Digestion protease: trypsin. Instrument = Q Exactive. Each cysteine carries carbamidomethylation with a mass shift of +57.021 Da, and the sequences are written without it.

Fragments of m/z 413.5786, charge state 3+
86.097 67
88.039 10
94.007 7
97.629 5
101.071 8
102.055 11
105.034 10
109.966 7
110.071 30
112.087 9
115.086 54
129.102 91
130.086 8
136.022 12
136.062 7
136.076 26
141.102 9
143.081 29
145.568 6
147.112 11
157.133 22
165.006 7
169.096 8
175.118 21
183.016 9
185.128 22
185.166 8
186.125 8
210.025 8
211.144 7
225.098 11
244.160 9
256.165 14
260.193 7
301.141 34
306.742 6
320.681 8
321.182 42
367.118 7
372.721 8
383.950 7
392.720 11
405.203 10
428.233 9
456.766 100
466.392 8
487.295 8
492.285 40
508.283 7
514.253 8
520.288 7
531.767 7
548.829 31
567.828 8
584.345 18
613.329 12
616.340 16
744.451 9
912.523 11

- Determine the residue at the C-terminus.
  K (lysine).

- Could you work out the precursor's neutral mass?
  Multiplying (m/z − 1.00728) by 3 gives a neutral mass of 1237.714 Da.

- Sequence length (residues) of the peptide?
  It contains 12 residues.

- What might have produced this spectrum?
  AALAPAKESPRK
Chance of being right: 0.99

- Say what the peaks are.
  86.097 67 Imm-L/I
88.039 10 ?
94.007 7 ?
97.629 5 ?
101.071 8 ?
102.055 11 Imm-E
105.034 10 ?
109.966 7 ?
110.071 30 ?
112.087 9 Imm-R-NH3
115.086 54 a2
129.102 91 y1-H2O
130.086 8 y1-NH3
136.022 12 ?
136.062 7 ?
136.076 26 ?
141.102 9 int AP-CO
143.081 29 b2
145.568 6 ?
147.112 11 y1
157.133 22 int AL-CO
165.006 7 ?
169.096 8 int AP
175.118 21 ?
183.016 9 ?
185.128 22 int AL
185.166 8 ?
186.125 8 ?
210.025 8 ?
211.144 7 ?
225.098 11 ?
244.160 9 ?
256.165 14 b3
260.193 7 ?
301.141 34 ?
306.742 6 ?
320.681 8 ?
321.182 42 ?
367.118 7 ?
372.721 8 y6^2
383.950 7 ?
392.720 11 ?
405.203 10 ?
428.233 9 ?
456.766 100 y8^2
466.392 8 ?
487.295 8 y4
492.285 40 y9^2
508.283 7 ?
514.253 8 ?
520.288 7 ?
531.767 7 ?
548.829 31 y10^2
567.828 8 ?
584.345 18 y11^2
613.329 12 ?
616.340 16 y5
744.451 9 ?
912.523 11 y8

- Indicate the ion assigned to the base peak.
  The annotation at m/z 456.766 is y8^2, which stands for the last 8 residues (PAKESPRK), charge 2+.